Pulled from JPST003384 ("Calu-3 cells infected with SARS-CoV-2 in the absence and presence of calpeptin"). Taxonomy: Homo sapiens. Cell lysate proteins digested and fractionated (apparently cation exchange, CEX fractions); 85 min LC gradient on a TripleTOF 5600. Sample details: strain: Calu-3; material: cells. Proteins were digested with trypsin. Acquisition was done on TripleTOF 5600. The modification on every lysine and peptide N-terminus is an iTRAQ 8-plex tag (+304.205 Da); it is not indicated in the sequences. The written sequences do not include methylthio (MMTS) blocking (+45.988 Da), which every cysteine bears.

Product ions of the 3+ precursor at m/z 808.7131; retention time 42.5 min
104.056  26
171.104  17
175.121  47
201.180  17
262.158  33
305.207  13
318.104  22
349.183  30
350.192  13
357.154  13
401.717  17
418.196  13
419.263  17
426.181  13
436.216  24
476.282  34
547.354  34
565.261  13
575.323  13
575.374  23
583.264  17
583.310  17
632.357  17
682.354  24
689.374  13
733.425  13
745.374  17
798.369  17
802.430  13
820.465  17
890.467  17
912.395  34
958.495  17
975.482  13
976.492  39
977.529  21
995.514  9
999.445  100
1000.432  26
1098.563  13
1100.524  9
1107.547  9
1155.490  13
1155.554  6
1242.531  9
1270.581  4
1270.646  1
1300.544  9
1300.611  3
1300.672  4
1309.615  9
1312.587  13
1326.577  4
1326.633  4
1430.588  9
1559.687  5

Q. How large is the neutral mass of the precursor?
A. (m/z − 1.00728) × 3 = 2423.117 Da.

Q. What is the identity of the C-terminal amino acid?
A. Arginine, i.e. R.

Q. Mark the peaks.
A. 175.121 y1 +R, 349.183 y3 +SS, 436.216 y4 +S, 682.354 y6 +VF, 912.395 y8 +DD, 999.445 y9 +S, 1155.554 y11 +GV, 419.263 b1 +N, 476.282 b2 +G, 632.357 b4 +VG, 733.425 b5 +T, 820.465 b6 +S, 1326.633 b12, 802.430 b6-H2O, 890.467 b7-NH3, 976.492 b8-H2O, 1107.547 b9-H2O, 1309.615 b12-NH3, 547.354 a3

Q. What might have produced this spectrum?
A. NGVGTSSSMGSGVSDDVFSSSR, 99%